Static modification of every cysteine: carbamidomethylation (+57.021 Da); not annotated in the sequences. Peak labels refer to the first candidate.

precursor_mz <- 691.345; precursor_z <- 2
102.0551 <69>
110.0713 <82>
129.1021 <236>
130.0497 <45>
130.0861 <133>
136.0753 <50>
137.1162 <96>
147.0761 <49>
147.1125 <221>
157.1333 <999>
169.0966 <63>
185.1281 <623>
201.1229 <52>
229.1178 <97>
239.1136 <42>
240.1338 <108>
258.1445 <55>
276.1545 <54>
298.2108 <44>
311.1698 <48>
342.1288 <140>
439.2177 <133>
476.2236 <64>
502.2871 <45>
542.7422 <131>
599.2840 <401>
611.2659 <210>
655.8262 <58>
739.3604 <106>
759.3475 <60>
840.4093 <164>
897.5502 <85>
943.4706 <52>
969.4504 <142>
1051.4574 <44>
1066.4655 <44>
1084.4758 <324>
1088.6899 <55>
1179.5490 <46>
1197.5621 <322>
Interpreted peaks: 102.06 is imm E, 129.10 is y1-H2O+, 130.09 is y1-NH3+, 136.08 is imm Y, 147.11 is y1+, 157.13 is a2+, 185.13 is b2+, 201.12 is int. LD-CO, 229.12 is int. LD, 258.14 is y2-H2O+, 276.15 is y2+, 298.21 is b3+, 439.22 is y3+, 476.22 is y8-H2O++, 542.74 is y9++, 599.28 is y10++, 611.27 is y5+, 655.83 is y11++, 739.36 is y6+, 840.41 is y7+, 943.47 is b9+, 969.45 is y8+, 1066.47 is y9-H2O+, 1084.48 is y9+, 1179.55 is y10-H2O+, 1197.56 is y10+
Proposed sequence: AILDETKGDYEK (confident, 99%)
PTMs: none
Chemical formula: C60H96N14O23
Calculated mass: 1380.6773 Da
Share of listed intensity explained: 83%
Backbone bonds with an ion: 10 of 11
Precursor neutral mass: 1380.675 Da

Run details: Taxonomy: Homo sapiens. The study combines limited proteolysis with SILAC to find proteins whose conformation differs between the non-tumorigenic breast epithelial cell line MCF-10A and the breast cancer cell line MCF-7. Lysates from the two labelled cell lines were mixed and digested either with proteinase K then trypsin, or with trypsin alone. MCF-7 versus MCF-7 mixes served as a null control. Conditions of this sample: material: cell lysate; method: SILAC, Q Exactive; silac pair: MCF-10A vs MCF-7. Fragmentation technique: HCD.